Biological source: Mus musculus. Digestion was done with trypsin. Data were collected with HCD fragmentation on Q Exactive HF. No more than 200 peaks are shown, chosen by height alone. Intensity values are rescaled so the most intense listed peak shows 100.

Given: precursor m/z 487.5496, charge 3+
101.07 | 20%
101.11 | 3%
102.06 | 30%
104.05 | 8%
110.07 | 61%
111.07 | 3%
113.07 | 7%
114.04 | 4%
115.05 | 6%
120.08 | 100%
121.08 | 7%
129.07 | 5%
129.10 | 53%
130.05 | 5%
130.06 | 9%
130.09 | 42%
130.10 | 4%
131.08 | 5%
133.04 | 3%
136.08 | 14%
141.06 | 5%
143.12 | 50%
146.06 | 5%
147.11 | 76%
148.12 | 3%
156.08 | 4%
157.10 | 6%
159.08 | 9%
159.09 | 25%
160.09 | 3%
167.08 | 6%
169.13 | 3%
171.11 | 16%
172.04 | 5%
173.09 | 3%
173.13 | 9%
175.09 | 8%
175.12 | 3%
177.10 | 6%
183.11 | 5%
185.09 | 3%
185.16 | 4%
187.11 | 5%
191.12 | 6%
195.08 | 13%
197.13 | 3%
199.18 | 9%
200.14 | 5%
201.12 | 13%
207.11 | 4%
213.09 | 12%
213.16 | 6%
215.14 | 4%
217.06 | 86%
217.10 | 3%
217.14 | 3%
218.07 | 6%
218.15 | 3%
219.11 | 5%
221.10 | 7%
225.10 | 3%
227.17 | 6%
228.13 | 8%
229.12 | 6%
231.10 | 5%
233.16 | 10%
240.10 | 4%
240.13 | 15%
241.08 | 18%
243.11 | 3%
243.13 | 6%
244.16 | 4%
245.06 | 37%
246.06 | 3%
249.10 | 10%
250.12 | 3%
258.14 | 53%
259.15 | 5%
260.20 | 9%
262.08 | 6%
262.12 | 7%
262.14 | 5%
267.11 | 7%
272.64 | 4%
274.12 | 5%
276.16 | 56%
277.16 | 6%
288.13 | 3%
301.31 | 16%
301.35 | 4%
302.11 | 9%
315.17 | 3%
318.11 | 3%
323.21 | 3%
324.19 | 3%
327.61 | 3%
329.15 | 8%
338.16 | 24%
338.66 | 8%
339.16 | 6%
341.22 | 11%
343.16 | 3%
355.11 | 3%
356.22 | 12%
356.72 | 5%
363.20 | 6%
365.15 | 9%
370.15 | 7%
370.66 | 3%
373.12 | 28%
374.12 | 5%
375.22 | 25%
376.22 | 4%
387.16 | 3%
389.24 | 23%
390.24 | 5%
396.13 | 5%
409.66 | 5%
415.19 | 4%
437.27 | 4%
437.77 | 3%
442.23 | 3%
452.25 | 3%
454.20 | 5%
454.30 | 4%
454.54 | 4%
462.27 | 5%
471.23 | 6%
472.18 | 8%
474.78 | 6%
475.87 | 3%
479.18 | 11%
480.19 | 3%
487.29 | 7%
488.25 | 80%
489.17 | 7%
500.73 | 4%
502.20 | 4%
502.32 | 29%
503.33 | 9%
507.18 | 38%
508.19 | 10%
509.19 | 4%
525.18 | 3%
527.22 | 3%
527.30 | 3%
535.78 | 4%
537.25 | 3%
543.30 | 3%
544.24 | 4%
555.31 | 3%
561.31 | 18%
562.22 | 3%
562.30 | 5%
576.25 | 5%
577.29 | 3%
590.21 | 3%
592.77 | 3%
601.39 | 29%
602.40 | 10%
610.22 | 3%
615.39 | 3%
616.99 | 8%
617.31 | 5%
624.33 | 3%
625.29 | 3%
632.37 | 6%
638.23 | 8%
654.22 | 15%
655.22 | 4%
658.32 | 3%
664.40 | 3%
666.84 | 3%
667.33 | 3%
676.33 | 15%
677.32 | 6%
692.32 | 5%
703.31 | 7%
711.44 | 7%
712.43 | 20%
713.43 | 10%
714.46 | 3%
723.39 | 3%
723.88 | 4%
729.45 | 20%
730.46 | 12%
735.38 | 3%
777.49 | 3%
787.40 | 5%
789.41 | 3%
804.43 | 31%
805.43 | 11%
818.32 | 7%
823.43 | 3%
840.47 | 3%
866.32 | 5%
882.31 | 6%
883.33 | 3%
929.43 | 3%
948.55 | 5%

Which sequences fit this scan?
EEEHM(ox)IDWVEK
Estimated confidence: very strong

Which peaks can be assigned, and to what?
y(1) = 147.11; y(2) = 276.16; y(3) = 375.22; y(4) = 561.31; y(5) = 676.33; y(6) = 789.41; y(8)²⁺ = 537.25; y(1)-H2O = 129.10; y(1)-NH3 = 130.09; y(2)-H2O = 258.14; y(4)-NH3²⁺ = 272.64; y(5)-H2O = 658.32; y(9)-H2O²⁺ = 592.77; b(2)-H2O = 241.08; b(4)-H2O = 507.18; b(5)-H2O = 654.22; b(5)-H2O²⁺ = 327.61; a(1) = 102.06; a(2) = 231.10; immonium K = 101.11; immonium M = 104.05; immonium H = 110.07; immonium W = 159.09; immonium H isotope = 111.07; y(1) isotope = 148.12; immonium W isotope = 160.09; y(2)-H2O isotope = 259.15; y(3) isotope = 376.22; b(4)-H2O isotope = 508.19; b(4)-H2O 2nd isotope = 509.19; b(5)-H2O isotope = 655.22